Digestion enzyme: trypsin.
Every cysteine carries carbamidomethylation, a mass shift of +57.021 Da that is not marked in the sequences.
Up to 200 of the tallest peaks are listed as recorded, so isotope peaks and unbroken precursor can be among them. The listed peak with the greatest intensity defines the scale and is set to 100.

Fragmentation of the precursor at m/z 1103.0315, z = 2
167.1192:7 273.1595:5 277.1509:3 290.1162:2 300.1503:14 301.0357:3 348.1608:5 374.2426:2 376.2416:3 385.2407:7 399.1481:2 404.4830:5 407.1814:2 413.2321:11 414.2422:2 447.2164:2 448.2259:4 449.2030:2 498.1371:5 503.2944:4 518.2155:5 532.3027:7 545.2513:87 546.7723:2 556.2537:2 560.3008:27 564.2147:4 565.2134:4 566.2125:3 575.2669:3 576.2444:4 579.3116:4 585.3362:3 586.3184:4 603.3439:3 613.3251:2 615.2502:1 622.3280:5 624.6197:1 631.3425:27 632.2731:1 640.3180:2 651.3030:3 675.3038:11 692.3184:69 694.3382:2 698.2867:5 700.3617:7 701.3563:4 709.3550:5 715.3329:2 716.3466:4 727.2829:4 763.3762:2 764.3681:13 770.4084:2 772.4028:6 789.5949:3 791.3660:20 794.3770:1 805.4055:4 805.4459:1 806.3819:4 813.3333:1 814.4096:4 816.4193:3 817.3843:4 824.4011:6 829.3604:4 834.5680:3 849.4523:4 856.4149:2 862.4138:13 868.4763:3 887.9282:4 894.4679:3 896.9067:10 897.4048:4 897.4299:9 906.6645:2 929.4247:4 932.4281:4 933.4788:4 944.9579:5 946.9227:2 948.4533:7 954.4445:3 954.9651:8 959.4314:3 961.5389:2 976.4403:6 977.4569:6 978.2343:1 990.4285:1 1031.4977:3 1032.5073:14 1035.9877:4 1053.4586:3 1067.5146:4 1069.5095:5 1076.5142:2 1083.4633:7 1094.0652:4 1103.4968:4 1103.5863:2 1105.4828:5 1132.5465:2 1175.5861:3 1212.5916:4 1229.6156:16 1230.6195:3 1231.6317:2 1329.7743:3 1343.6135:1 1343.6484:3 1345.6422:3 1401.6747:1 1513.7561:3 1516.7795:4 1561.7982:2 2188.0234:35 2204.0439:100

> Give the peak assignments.
545.2513 is y5+ | 692.3184 is y6+ | 560.3008 is b5+ | 631.3425 is b6+ | 791.3660 is b7+ | 1229.6156 is y11+ | 300.1503 is b3+ | 862.4138 is b8+ | 675.3038 is y6-NH3+ | 413.2321 is b4+ | 896.9067 is y16++ | 385.2407 is a4+ | 948.4533 is a9+ | 976.4403 is b9+ | 944.9579 is y17-NH3++ | 805.4055 is y7+ | 1212.5916 is y11-NH3+ | 897.4048 is y16++ M+1 | 603.3439 is a6+ | 959.4314 is b9-NH3+ | 1343.6484 is y12+ | 1031.4977 is y9+ | 1230.6195 is y11+ M+1 | 1513.7561 is b14+ | 763.3762 is a7+ | 374.2426 is internal IIF | 399.1481 is internal PDDA | 1132.5465 is y10+ | 613.3251 is b6-H2O+ | 1231.6317 is y11+ M+2

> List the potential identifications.
DAIIFACANPTPEIFPDDAK
P(correct): 0.99

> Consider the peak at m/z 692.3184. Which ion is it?
m/z 692.3184 represents y6+, namely the last 6 residues (FPDDAK), charge 1+.

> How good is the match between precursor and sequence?
A theoretical m/z of 1103.0303 puts the error at +1.1 ppm.